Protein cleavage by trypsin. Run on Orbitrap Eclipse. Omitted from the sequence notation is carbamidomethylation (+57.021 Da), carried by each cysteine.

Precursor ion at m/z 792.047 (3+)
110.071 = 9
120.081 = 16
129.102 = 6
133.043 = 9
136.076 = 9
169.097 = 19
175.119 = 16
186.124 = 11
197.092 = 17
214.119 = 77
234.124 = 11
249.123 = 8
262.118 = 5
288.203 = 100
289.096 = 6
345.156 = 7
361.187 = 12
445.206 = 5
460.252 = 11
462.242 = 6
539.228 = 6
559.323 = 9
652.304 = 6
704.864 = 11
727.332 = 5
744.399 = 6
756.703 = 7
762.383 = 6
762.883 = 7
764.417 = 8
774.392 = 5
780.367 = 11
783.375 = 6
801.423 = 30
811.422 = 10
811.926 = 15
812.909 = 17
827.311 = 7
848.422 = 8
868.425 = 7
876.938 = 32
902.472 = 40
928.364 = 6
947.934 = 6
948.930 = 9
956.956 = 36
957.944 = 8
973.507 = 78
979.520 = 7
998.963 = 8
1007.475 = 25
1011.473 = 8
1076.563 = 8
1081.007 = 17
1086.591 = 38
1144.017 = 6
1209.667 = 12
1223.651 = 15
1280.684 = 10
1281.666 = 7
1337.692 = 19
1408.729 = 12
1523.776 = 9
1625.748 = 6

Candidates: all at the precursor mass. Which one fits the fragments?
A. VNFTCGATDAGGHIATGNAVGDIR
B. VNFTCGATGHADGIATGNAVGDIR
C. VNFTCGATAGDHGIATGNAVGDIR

It is A, VNFTCGATDAGGHIATGNAVGDIR. Matching b and y ions: 24 for A, 21 for B and 22 for C.

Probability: 99%
Ion assignments:
110.071: imm(H)
120.081: imm(F)
133.043: imm(C(cam))
175.119: y1
186.124: a2
197.092: b2-NH3
214.119: b2
234.124: internal NF-CO
249.123: internal FT
262.118: internal NF
288.203: y2
289.096: internal CGA
361.187: b3
445.206: b4-NH3
460.252: y4
559.323: y5
704.864: y15++
744.399: y7
762.383: y16++
762.883: y16++ isotope
801.423: y8
812.909: y17++
848.422: y18++
868.425: y19-NH3++
876.938: y19++
902.472: y9
948.930: b20-H2O++
956.956: y20++
957.944: b20++
973.507: y10
998.963: y21-NH3++
1007.475: y21++
1081.007: y22++
1086.591: y11
1223.651: y12
1280.684: y13
1337.692: y14
1408.729: y15